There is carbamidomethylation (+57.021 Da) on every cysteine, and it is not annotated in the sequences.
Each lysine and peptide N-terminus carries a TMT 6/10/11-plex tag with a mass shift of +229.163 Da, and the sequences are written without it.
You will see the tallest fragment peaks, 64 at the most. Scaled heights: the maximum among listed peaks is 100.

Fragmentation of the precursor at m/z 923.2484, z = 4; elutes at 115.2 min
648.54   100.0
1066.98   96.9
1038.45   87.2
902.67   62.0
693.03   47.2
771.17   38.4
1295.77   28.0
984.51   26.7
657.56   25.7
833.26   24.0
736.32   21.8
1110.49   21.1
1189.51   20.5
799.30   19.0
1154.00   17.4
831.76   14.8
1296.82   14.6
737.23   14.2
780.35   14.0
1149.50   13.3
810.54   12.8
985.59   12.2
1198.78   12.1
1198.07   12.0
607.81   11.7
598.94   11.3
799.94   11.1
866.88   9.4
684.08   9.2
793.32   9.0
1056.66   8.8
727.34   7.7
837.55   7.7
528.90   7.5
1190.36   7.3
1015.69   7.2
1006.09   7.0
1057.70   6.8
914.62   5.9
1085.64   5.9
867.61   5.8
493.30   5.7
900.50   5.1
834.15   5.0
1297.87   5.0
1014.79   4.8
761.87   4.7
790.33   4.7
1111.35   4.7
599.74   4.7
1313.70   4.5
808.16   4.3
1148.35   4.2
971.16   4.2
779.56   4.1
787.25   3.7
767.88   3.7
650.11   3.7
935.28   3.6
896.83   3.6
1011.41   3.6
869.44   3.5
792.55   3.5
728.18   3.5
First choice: QPLTSSAAAGTVASSGPSSAAPAVVPLTPAAQAQAATR
Confidence in the match: strong, 90%
Modifications: only the fixed ones | Chemical formula: C155[13C]4H266N45[15N]O54 | Calculated monoisotopic mass: 3688.9587 Da | Error: +1.6 ppm | Bond coverage: 13 of 37 | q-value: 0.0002 | Protein: tRNA threonylcarbamoyladenosine dehydratase 2 (PAPYR_2834, A0ABQ8UP67) | Organism: Paratrimastix pyriformis | Measured neutral mass: 3688.964 Da | Order taken from the database: Q1-A7, G10-V12, P17-S19, P22-V25, P29-R38
What each peak is:
648.54 y13²⁺
657.56 b12²⁺
693.03 b13²⁺
831.76 y17²⁺
869.44 y9-H2O
902.67 y19²⁺
914.62 b7
984.51 y10
1038.45 y22²⁺
1056.66 b9
1057.70 b9 isotope
1066.98 y23²⁺
1085.64 y11
1110.49 y24²⁺
1154.00 y25²⁺
1189.51 y26²⁺ or b25-H2O²⁺
1198.07 b25²⁺
1198.78 y12
1295.77 y13
1296.82 y13 isotope
1313.70 b12

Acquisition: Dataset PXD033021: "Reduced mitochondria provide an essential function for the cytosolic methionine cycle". In terms of species, the sample is from Paratrimastix pyriformis. Recorded for this sample: material: cells; tmt channels: differential centrifugation subcellular fractions (LOPIT). The protein sample was treated with trypsin for digestion. The measurements used Orbitrap Fusion as the mass spectrometer and CID for fragmentation. MS2 resolution: low (0.5 m/z tolerance).